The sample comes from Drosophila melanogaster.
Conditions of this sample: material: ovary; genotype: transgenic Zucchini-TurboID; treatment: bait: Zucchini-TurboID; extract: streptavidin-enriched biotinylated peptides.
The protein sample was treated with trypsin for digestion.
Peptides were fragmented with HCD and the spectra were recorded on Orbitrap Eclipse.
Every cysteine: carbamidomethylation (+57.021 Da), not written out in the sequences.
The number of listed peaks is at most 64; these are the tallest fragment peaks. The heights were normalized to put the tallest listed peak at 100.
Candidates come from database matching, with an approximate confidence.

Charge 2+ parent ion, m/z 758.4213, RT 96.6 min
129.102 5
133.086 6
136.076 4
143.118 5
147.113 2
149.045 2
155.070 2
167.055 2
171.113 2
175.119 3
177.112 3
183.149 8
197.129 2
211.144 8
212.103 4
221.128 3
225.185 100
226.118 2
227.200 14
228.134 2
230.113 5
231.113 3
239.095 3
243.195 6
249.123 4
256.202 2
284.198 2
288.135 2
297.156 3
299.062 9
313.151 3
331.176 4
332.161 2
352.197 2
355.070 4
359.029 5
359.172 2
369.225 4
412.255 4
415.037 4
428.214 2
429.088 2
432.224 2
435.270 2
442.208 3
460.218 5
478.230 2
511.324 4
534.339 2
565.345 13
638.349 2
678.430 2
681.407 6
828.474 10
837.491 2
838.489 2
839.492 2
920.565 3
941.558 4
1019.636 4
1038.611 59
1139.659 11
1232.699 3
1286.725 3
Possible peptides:
1) AGTFTPLFFVFLR (almost certain)
Modifications: none
Elemental formula: C77H110N16O16
Error: -0.3 ppm
Bonds covered: 9 of 12
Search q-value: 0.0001
Precursor neutral mass: 1514.828 Da
Order not shown by the fragments: A1-T3, F11-L12
Peak labels:
ion	m/z
y1	175.12
b3-H2O	212.10
b3	230.11
b4-H2O	359.17
y3	435.27
b5-H2O	460.22
b5	478.23
y4	534.34
y5	681.41
y6	828.47
y7	941.56
y8	1038.61
y9	1139.66
y10	1286.73